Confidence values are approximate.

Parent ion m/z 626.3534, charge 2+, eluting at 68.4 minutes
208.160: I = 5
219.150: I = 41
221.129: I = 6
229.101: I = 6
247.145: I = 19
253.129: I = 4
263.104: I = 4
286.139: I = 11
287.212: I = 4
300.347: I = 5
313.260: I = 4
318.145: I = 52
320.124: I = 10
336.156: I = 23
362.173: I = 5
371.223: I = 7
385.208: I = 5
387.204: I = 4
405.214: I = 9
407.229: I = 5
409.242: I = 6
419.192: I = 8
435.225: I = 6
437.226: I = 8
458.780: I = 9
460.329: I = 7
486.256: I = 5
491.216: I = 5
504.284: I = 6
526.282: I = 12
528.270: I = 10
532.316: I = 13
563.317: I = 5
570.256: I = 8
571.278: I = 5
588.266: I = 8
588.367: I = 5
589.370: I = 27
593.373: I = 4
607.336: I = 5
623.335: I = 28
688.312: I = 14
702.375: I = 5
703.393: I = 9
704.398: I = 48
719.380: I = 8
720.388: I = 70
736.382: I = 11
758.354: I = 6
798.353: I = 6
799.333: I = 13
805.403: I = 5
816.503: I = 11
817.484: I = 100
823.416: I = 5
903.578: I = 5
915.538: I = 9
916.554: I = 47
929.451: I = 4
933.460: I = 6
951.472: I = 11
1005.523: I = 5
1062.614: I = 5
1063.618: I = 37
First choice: STFVLDEFK(+4)R(+6), 0.99
PTMs: a SILAC label on K9 and a heavy SILAC label on R10
Chemical formula: C51[13C]6H84[2H]4N14O17
Theoretical neutral mass: 1250.6904 Da
Intensity explained: 52%
Bond coverage: 7 of 9
Source protein: Elongation factor 1-gamma (EEF1G, P26641)
Measured neutral mass: 1250.692 Da
Order not shown by the fragments: S1-T2, K9-R10
Peak annotations: 817.484 is y6, 318.145 is b3-H2O, 704.398 is y5, 916.554 is y7, 219.150 is internal FV-CO, 1063.618 is y8, 589.370 is y4, 336.156 is b3, 247.145 is internal FV, 532.316 is y8^2, 458.780 is y7^2, 460.329 is y3, 435.225 is b4, 409.242 is y6^2, 407.229 is a4, 313.260 is y2

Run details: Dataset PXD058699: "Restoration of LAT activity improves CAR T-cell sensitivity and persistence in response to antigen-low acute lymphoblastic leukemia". Organism of origin: Homo sapiens. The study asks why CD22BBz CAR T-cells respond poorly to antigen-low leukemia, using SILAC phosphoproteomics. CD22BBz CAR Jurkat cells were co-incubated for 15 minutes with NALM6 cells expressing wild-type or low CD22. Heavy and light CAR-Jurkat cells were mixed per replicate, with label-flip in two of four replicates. Sample conditions: strain: Jurkat (CD22BBz CAR clone) co-incubated with NALM6; material: cells; time: 15 min co-incubation; extract: phosphopeptides (TiO2 and Fe-NTA enrichment); fraction: high pH fraction 11. Digestion was done with trypsin. For these measurements the instrument was Q Exactive HF-X and fragmentation was done by HCD.